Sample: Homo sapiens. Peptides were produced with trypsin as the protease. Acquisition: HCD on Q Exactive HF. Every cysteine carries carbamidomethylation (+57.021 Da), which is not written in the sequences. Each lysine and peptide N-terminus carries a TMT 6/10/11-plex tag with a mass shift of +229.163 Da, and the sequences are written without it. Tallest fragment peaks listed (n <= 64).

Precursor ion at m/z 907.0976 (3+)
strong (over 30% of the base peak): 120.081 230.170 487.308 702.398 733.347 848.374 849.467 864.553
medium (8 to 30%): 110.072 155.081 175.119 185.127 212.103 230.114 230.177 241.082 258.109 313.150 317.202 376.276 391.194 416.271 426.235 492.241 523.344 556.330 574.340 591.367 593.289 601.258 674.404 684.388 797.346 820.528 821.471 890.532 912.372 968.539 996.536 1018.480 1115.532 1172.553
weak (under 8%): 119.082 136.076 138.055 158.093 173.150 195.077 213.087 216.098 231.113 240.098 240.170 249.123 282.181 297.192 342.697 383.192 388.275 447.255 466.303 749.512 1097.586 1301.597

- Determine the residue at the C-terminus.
  Arginine, i.e. R.

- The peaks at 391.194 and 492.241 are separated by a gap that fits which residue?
  Observed difference: 101.047. Matching residue: threonine (T). Residue mass: 101.048.

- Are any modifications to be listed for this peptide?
  Yes: oxidation on M18.

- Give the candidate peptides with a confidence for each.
  * SVASQFFTQEEGPGIDGM(+15.99)TTSER, very strong

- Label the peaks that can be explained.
  175.119: y1; 391.194: y3; 492.241: y4; 593.289: y5; 797.346: y7; 912.372: y8; 317.202: b1; 416.271: b2; 487.308: b3; 574.340: b4; 702.398: b5; 849.467: b6; 996.536: b7; 1097.586: b8; 158.093: y1-NH3; 733.347: y7-CH4SO; 848.374: y8-CH4SO; 1018.480: y10-CH4SO; 1115.532: y11-CH4SO; 1172.553: y12-CH4SO; 1301.597: y13-CH4SO; 556.330: b4-H2O; 684.388: b5-H2O; 388.275: a2; 674.404: a5; 821.471: a6; 968.539: a7; 155.081: int. GP; 212.103: int. GPG; 216.098: int. SQ; 230.114: int. TQ; 231.113: int. FT-H2O; 240.098: int. QE-H2O; 249.123: int. FT; 258.109: int. QE; 383.192: int. PGID; 120.081: imm(F); 230.170: cleaved tag

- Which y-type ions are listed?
  y1, y3, y4, y5, y7 and y8.

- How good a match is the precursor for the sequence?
  Expected m/z 907.0955; deviation +2.3 ppm.

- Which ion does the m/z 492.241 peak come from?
  That's y4 at m/z 492.241, in other words the last 4 residues (TSER), charge 1+.